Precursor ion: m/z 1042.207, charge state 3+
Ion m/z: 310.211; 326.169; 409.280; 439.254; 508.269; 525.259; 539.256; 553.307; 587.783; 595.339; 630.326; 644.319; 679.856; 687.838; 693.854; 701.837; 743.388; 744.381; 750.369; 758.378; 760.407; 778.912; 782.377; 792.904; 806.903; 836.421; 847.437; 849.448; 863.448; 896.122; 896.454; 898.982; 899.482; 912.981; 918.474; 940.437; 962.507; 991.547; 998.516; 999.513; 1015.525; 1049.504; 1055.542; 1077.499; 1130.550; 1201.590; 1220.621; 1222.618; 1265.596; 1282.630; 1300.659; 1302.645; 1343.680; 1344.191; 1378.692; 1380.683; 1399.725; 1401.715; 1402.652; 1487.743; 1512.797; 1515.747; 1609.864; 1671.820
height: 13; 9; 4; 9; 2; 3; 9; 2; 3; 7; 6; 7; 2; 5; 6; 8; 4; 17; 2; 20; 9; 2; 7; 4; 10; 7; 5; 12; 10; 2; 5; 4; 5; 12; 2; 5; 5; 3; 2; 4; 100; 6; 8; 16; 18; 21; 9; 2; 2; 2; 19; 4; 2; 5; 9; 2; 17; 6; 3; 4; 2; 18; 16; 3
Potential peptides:
  IPIDPAIRDGGDTGHPIVVADPASPQAAAFR, probability 99%
Modified residues: none | Calculated monoisotopic mass: 3123.6101 Da | Matched intensity: 69% | Backbone bonds with an ion: 14 of 30 | Precursor neutral mass: 3123.599 Da | Order not shown by the fragments: I1-D4, P5-D9, G10-D12, T13-G14, P25-R31
Ions assigned: {"y7": 760.407, "y8": 847.437, "y9": 918.474, "y10": 1015.525, "y10++": 508.269, "y11": 1130.550, "y12": 1201.590, "y13": 1300.659, "y14": 1399.725, "y15": 1512.797, "y16": 1609.864, "y27++": 1343.680, "b4": 439.254, "b9": 991.547, "b12": 1220.621, "b14": 1378.692, "b15": 1515.747, "b15++": 758.378, "b16++": 806.903, "b17++": 863.448, "b18++": 912.981, "b19++": 962.507, "b21++": 1055.542, "y7-NH3": 743.388, "b25-H2O++": 1222.618, "a15": 1487.743, "int(PIV)": 310.211, "int(PID)": 326.169, "int(PIVV)": 409.280, "int(PAIRD)": 553.307, "int(PIVVAD)": 595.339, "y27++ isotope": 1344.191}

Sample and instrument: Derived from Nitrospira moscoviensis. Sample conditions: run type: fraction series; strain: M-1; genome: NZ_CP011801.1; material: cells; medium: NOB mineral salts medium with nitrite; setting: membrane bioreactor, steady state; extract: soluble protein fraction, high pH reversed-phase fractionated; fraction: high pH fraction 6. For digestion, trypsin was used. Source instrument: Q Exactive.